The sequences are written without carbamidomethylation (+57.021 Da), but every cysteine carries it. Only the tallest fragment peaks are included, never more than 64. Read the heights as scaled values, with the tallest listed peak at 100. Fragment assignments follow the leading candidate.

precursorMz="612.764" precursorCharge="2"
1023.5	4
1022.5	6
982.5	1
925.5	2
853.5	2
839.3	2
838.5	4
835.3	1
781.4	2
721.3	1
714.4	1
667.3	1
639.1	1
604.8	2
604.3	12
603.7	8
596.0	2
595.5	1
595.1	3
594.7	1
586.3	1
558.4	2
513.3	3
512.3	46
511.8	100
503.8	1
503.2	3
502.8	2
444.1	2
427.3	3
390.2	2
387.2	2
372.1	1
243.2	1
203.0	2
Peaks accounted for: 203.0 b2; 390.2 y3; 502.8 y9-H2O^2; 511.8 y9^2; 603.7 p-H2O^2; 838.5 y7; 839.3 y7 isotope; 925.5 y8; 1022.5 y9; 1023.5 y9 isotope
What it could be:
#1 SDPSGNYNGWK | 0.99
Modifications: none | Elemental formula: C53H73N15O19 | Calculated mass: 1223.5207 Da | Intensity explained: 58% | Cleavages seen: 4 of 10 | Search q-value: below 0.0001 | Source protein: Proteasome subunit alpha type (AB1Y20_010952, A0AB34IQR0)

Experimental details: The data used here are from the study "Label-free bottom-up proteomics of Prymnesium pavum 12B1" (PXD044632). organism=Prymnesium parvum. Sample conditions: strain: 12B1; material: lyophilized cell pellet; extract: tryptic peptides (urea/SDS lysate). Proteins were proteolysed with trypsin. Fragmentation by CID; spectra measured on Orbitrap Fusion. Expect fragment mass errors of up to 0.5 m/z.